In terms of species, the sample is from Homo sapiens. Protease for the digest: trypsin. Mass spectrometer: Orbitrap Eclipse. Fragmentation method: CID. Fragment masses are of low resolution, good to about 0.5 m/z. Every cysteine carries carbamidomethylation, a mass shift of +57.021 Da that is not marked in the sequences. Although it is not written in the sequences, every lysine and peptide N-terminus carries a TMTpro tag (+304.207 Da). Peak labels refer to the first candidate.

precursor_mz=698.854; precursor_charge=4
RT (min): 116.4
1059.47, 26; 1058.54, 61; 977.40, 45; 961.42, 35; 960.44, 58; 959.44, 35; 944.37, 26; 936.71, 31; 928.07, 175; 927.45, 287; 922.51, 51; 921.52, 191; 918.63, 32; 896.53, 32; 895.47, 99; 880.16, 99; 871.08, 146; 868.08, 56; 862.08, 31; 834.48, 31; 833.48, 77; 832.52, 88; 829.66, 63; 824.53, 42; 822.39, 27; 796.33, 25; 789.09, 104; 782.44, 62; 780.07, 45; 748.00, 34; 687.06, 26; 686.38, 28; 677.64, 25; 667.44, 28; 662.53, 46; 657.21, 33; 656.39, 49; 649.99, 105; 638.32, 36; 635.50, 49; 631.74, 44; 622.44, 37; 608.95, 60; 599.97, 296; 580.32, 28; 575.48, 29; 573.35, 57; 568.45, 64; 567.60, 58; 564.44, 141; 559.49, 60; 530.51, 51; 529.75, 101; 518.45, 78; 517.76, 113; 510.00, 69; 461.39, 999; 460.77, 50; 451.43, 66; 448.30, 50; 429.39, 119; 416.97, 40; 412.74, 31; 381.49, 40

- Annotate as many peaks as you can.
  580.32 y2 +EK, 921.52 y5 +PPM(ox), 461.39 y5^2+, 517.76 y6^2+ +I, 649.99 y8^2+ +YT, 789.09 y10^2+ +YD, 868.08 y12^2+ +SA, 667.44 b4, 782.44 b5 +D, 895.47 b6 +L, 1058.54 b7 +Y, 529.75 b7^2+, 880.16 b13^2+, 429.39 b2-18, 599.97 b9-18^2+, 871.08 b13-18^2+, 927.45 b14-18^2+, 896.53 b6 iso1, 922.51 y5 iso1, 1059.47 b7 iso1

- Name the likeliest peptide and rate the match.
    AAGYDLYSAYDYTIPPM(ox)EK [firm]

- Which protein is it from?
  Deoxyuridine 5'-triphosphate nucleotidohydrolase, mitochondrial (DUT, P33316), residues 133 to 151.